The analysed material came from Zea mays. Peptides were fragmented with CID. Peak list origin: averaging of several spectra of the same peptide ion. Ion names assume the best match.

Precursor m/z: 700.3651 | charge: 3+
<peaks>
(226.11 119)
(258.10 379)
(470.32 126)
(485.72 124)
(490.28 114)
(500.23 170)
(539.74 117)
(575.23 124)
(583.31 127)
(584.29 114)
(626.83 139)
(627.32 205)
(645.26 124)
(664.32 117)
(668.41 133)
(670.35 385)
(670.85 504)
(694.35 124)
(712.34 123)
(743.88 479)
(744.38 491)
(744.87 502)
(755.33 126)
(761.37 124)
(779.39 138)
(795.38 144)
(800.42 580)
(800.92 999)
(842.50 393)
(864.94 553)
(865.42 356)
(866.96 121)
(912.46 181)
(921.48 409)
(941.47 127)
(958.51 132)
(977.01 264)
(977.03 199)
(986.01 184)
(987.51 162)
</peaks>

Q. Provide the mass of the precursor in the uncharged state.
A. With 1.00728 as the proton mass, (m/z − 1.00728) × 3 = 2098.073 Da.

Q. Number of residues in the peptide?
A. Peptide length = 19 residues.

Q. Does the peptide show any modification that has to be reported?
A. Nope.

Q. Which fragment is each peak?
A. 470.32 (y4) | 842.50 (y7 +PQF) | 490.28 (y8++ +H) | 583.31 (y10++ +AD) | 626.83 (y11++ +S) | 670.35 (y12++ +S) | 743.88 (y13++ +F) | 800.42 (y14++ +L) | 864.94 (y15++ +E) | 921.48 (y16++ +L) | 986.01 (y17++ +E) | 258.10 (b3 +AGE) | 500.23 (b5 +LE) | 977.01 (b18++) | 912.46 (y16-H2O++) | 694.35 (p-H2O+++) | 226.11 (internal PQ) | 627.32 (y11++ 13C) | 670.85 (y12++ 13C) | 744.38 (y13++ 13C) | 744.87 (y13++ 13C2) | 800.92 (y14++ 13C)

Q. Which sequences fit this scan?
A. {"AGELELFSSADHPQFPLIK": "99%"}